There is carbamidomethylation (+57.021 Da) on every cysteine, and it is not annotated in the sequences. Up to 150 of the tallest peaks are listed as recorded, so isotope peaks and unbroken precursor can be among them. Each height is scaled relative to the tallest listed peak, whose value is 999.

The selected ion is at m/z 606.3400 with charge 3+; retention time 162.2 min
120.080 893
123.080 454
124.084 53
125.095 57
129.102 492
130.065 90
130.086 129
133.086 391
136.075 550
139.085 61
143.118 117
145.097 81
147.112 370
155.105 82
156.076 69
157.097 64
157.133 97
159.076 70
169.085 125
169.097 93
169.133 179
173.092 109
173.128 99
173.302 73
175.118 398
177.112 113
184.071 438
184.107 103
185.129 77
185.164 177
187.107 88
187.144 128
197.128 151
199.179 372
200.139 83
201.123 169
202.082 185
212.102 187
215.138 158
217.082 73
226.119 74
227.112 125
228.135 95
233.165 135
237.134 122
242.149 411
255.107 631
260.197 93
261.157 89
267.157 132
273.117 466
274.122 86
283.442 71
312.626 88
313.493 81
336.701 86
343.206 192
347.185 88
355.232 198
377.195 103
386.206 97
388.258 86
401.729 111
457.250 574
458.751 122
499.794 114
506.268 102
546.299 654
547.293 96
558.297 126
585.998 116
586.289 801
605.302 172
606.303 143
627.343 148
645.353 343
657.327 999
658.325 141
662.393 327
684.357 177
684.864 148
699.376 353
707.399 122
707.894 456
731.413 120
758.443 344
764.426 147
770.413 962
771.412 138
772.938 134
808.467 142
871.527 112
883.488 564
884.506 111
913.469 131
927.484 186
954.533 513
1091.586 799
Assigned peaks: y1 +R = 175.118, y3 +PA = 343.206, y4 +N = 457.250, y5 +E = 586.289, y6 +A = 657.327, y7 +L = 770.413, y8 +L = 883.488, y9 +A = 954.533, y10 +H = 1091.586, y10++ = 546.299, y14++ = 772.938, y15++ +A = 808.467, b2 +[+43.0058]-GT = 202.082, b3 +A = 273.117, b4 +L = 386.206, b6 +QL = 627.343, y7-NH3++ = 377.195, y13-H2O++ = 707.399, y13-NH3++ = 707.894, y14-NH3++ = 764.426, b2-H2O = 184.071, b3-H2O = 255.107, b9-H2O++ = 458.751, internal-TA-CO = 145.097, internal-AL-CO = 157.133, internal-PA = 169.097, internal-TA = 173.092, internal-NP-CO = 184.107, internal-AL = 185.129, internal-NP = 212.102, internal-VH = 237.134, internal-LQ = 242.149, internal-LQL = 355.232, b3 iso1 = 274.122, y6 iso1 = 658.325, y7 iso1 = 771.412
Putative peptide: [+43.0058]-GTALQLVHALLAENPAR - good, 90%
Elemental formula: C79H133N25O24; Theoretical neutral mass: 1815.9955 Da; Precursor error: +1.5 ppm; Matched intensity: 52%; Cleavages seen: 13 of 16; Source protein: Paraneoplastic antigen-like protein 6A (PNMA6A, P0CW24); Species: Homo sapiens; Precursor neutral mass: 1815.998 Da; Order taken from the database: G1-T2, Q5-L6, P15-A16

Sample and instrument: The sample comes from Homo sapiens. Experimental condition: run type: fraction series; strain: HEK293; material: cells; dose: 1 mg peptide; fraction: 03. Proteins were proteolysed with trypsin. Dissociation method: HCD.